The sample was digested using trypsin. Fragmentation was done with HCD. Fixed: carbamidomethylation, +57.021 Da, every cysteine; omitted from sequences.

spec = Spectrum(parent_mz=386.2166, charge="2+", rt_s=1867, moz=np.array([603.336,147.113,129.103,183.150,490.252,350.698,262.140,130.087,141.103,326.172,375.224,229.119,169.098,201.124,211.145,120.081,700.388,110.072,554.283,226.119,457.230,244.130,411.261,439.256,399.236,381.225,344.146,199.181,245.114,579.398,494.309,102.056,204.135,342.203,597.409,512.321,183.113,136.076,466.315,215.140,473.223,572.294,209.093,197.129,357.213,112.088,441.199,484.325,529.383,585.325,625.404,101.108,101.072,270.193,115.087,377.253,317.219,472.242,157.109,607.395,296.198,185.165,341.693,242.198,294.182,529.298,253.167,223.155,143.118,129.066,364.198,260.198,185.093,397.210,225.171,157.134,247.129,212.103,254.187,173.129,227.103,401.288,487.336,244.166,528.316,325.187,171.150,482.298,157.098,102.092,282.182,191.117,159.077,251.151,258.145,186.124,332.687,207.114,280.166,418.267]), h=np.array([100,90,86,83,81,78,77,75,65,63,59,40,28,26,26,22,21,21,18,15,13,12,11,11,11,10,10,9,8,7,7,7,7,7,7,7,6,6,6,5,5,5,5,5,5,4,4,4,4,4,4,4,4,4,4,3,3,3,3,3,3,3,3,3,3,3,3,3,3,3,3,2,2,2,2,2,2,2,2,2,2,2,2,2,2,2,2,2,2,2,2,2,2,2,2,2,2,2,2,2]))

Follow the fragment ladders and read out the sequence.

The precursor at m/z 386.2166 with charge 2+ has a neutral mass of 770.419 Da.

Beginning at water plus a proton (19.018), read the y ions from the C-terminus:
y1 147.113: +128.095 = K
y2 262.140: +115.027 = D
y3 375.224: +113.084 = L/I
y4 490.252: +115.028 = D
y5 603.336: +113.084 = L/I
y6 700.388: +97.052 = P
MH+ minus the last y ion: 71.04 = A

b series from the N-terminal end, starting value H+ (1.007):
b2 169.098: +168.091 = possibly A + P
b3 282.182: +113.084 = L/I
b4 397.210: +115.028 = D
From the last b ion up to MH+ less water: 356.21 = unidentified residues

Match = APLDLDK, mass (calc.) = 770.417 Da. Telling L from I takes more than these masses.

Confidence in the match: 0.99
Peak assignments:
ion	m/z
y1+	147.113
y2+	262.140
y3+	375.224
y4+	490.252
y5+	603.336
y6+	700.388
y6++	350.698
b2+	169.098
b3+	282.182
b4+	397.210
y1-H2O+	129.103
y1-NH3+	130.087
y2-H2O+	244.130
y2-NH3+	245.114
y3-H2O+	357.213
y4-H2O+	472.242
y4-NH3+	473.223
y5-H2O+	585.325
y6-H2O++	341.693
a2+	141.103
a3+	254.187
internal PL-CO	183.150
internal LD-CO	201.124
internal PL	211.145
internal LD	229.119
internal PLD	326.172
internal LDL	342.203
internal DLD	344.146
internal PLDL	439.256
internal LDLD	457.230
internal PLDLD	554.283
immonium K	101.108